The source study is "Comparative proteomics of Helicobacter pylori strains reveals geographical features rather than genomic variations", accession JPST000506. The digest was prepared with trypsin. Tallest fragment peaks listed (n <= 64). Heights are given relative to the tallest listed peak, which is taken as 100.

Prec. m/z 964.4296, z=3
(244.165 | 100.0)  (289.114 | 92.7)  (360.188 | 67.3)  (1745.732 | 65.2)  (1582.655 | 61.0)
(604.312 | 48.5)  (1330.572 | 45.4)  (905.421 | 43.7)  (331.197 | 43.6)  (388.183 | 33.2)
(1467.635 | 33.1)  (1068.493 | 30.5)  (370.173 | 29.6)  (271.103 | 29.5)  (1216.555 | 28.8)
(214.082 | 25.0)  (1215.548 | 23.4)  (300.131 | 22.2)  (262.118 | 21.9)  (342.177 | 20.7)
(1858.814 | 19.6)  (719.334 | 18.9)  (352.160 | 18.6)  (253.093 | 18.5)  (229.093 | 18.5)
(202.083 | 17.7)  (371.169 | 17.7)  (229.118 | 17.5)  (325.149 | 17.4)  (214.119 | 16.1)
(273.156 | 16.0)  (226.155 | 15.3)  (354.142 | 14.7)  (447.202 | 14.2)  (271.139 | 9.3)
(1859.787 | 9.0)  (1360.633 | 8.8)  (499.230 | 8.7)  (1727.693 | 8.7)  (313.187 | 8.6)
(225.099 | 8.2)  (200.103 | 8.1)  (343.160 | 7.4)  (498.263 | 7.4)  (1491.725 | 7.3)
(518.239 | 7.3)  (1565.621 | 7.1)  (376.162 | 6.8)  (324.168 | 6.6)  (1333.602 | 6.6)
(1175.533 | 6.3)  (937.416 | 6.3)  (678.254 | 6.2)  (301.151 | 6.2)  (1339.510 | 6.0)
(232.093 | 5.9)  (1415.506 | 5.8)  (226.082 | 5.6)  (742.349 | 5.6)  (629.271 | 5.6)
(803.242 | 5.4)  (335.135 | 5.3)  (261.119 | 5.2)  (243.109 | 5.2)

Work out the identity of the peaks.
y2+ = 244.165, y3+ = 331.197, y5+ = 604.312, y6+ = 719.334, y8+ = 1068.493, y9+ = 1215.548, y10+ = 1330.572, y11+ = 1467.635, y12+ = 1582.655, y13+ = 1745.732, y14+ = 1858.814, b3+ = 232.093, b4+ = 289.114, b5+ = 388.183, b10+ = 905.421, y2-H2O+ = 226.155, y3-H2O+ = 313.187, y12-NH3+ = 1565.621, y13-H2O+ = 1727.693, b3-H2O+ = 214.082, b4-H2O+ = 271.103, b5-H2O+ = 370.173, a4+ = 261.119, a5+ = 360.188, internal AQ = 200.103, internal SGG = 202.083, internal GGV = 214.119, internal N[+0.9840]H-CO = 225.099, internal NN = 229.093, internal N[+0.9840]H = 253.093, internal FN = 262.118, internal AAQ = 271.139, internal NNA = 300.131, internal SGGV = 301.151, internal NNAA = 371.169, internal FNN = 376.162, y9+ M+1 = 1216.555

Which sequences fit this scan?
1) SSGGVFNNAAQIYN[+0.9840]HDFYWDC[+57.0215]LSPK (secure, 98%)

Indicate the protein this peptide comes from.
Superoxide dismutase [Fe] (sodB, P43312, Helicobacter pylori), residues 59 to 83.

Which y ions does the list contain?
y2, y3, y5, y6, y8, y9, y10, y11, y12, y13 and y14.

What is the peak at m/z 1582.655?
It is y12+ at m/z 1582.655: the last 12 residues (NHDFYWDCLSPK), charge 1+.

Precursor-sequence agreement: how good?
Taking 964.4292 as the calculated m/z, the error equals +0.4 ppm.